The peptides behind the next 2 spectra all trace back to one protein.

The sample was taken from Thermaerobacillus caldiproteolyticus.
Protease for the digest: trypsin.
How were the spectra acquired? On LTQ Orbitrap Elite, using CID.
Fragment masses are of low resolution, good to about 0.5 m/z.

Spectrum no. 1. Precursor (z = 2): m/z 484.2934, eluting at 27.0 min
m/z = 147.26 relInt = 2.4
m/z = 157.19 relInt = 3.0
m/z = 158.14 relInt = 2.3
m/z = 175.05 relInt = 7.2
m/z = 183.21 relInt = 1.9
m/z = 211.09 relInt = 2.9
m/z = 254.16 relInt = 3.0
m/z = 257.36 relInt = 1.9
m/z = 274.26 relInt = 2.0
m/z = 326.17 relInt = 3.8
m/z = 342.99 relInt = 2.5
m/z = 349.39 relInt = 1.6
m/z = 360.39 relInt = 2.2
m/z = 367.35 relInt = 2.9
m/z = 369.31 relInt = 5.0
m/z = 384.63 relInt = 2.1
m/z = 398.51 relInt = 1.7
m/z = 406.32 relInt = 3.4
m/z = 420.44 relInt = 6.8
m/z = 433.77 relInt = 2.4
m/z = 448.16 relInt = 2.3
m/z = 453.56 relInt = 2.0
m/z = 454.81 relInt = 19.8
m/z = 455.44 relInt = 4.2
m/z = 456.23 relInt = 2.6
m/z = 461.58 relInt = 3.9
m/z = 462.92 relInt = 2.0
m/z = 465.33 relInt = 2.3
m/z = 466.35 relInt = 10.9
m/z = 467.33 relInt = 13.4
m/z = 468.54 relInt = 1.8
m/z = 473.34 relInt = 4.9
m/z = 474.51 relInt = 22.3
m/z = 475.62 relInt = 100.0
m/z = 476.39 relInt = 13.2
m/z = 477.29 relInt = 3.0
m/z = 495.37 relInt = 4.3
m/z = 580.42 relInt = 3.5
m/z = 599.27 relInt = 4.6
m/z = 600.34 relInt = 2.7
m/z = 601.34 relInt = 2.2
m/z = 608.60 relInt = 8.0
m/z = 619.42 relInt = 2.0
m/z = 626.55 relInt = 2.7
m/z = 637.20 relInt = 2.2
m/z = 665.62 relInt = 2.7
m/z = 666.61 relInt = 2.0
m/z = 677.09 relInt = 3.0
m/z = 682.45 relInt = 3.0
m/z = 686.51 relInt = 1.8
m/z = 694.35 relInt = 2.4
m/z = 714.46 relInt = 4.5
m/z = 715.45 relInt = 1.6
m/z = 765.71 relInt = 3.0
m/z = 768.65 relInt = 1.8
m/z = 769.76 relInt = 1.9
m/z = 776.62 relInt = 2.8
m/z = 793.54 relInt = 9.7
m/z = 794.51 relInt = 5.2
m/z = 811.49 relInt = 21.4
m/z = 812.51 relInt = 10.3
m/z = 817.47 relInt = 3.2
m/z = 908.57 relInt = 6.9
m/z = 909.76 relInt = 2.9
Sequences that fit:
1. RPLQIGQR [0.99]
Annotated peaks: y1-H2O (157.19); b2 (254.16); y3 (360.39); b3 (367.35); y7++ (406.32); a4 (467.33); y4 (473.34); prec-H2O++ (475.62); b4 (495.37); a5 (580.42); y6 (714.46); y6 M+1 (715.45); b7 (793.54); y7 (811.49); y7 M+1 (812.51)

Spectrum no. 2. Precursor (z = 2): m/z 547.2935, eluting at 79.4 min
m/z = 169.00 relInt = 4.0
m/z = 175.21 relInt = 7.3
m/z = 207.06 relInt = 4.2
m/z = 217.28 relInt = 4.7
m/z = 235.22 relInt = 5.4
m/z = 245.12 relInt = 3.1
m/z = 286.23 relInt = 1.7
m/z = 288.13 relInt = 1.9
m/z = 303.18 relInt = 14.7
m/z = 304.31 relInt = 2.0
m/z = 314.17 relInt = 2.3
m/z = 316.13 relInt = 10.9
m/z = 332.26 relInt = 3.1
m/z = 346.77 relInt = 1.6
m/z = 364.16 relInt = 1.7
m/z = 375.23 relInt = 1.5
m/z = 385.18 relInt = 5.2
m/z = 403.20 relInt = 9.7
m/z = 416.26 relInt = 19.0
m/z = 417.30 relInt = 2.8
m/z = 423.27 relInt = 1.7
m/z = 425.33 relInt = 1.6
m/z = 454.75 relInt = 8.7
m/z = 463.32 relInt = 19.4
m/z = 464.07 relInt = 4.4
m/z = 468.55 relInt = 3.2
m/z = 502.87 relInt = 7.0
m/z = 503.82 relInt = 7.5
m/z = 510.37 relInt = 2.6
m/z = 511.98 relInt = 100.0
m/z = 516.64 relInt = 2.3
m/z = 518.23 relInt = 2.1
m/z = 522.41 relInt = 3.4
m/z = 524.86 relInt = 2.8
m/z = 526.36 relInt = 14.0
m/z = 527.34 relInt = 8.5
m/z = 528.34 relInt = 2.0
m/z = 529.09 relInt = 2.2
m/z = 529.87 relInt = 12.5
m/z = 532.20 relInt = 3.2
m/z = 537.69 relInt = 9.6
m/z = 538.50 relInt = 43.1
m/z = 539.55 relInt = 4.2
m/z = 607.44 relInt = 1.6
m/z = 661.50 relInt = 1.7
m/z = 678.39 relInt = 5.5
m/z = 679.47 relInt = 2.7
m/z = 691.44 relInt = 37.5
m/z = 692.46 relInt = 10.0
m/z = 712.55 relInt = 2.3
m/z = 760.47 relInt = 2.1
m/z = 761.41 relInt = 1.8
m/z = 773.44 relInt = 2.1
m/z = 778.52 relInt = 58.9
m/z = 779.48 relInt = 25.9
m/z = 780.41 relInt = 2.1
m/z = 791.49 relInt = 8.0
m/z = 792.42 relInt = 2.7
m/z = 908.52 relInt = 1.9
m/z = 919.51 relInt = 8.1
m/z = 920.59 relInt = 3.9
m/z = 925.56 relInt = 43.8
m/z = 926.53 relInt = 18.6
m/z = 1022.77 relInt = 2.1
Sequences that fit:
1. APFSFQIQR [0.99]
Annotated peaks: b2 (169.00); y1 (175.21); y2 (303.18); b3 (316.13); b4-H2O (385.18); b4 (403.20); y3 (416.26); y3 M+1 (417.30); y7++ (463.32); y8++ (511.98); a5 (522.41); y4-H2O (526.36); prec-H2O++ (538.50); b6 (678.39); b6 M+1 (679.47); y5 (691.44); y5 M+1 (692.46); y6-H2O (760.47); b7-H2O (773.44); y6 (778.52); y6 M+1 (779.48); b7 (791.49); b7 M+1 (792.42); b8 (919.51); b8 M+1 (920.59); y7 (925.56); y7 M+1 (926.53)

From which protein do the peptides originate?
Spore germination protein (HNR31_003768, A0A7V9ZAC4).

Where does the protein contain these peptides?
RPLQIGQR (85-92), APFSFQIQR (135-143).

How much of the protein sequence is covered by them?
Residue count: 17 covered of 428 total (4%).